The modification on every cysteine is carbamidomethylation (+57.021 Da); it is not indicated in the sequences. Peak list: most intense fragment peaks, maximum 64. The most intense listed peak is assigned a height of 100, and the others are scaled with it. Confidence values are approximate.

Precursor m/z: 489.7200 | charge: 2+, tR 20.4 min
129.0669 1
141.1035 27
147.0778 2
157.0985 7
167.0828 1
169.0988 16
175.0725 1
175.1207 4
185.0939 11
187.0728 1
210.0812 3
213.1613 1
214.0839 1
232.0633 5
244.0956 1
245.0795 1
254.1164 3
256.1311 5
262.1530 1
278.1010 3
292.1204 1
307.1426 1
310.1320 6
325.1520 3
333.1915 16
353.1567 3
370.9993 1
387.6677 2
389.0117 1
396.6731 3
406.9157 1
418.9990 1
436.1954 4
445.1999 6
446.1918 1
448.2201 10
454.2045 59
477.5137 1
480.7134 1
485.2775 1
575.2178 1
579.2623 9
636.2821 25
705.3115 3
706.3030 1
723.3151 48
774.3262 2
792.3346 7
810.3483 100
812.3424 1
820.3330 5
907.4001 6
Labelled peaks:
* 810.35 = y8
* 454.20 = y9++
* 723.32 = y7
* 141.10 = a2
* 636.28 = y6
* 169.10 = b2
* 333.19 = y3
* 185.09 = internal-PS
* 448.22 = y4
* 579.26 = y5
* 792.33 = y8-H2O
* 157.10 = internal-PS-CO
* 907.40 = y9
* 445.20 = y9-H2O++
* 310.13 = y6-NH3++
* 256.13 = b3
* 175.12 = y1
* 396.67 = y8-H2O++
* 353.16 = y7-H2O++
* 705.31 = y7-H2O
* 325.15 = b4-H2O
* 147.08 = internal-SS-CO
* 175.07 = internal-SS
* 167.08 = internal-PS-H2O
* 480.71 = parent-H2O++
* 187.07 = internal-DA
* 262.15 = y2
* 575.22 = internal-PSSGMD
Interpretation: APSSGMDASR - 0.99
Mods: none | Precursor error: +1.8 ppm | Share of listed intensity explained: 89% | Bonds covered: 9 of 9 | Species: Homo sapiens | Observed mass: 977.425 Da

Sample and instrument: Species: Homo sapiens. Proteolysis: trypsin. Frag. method: HCD.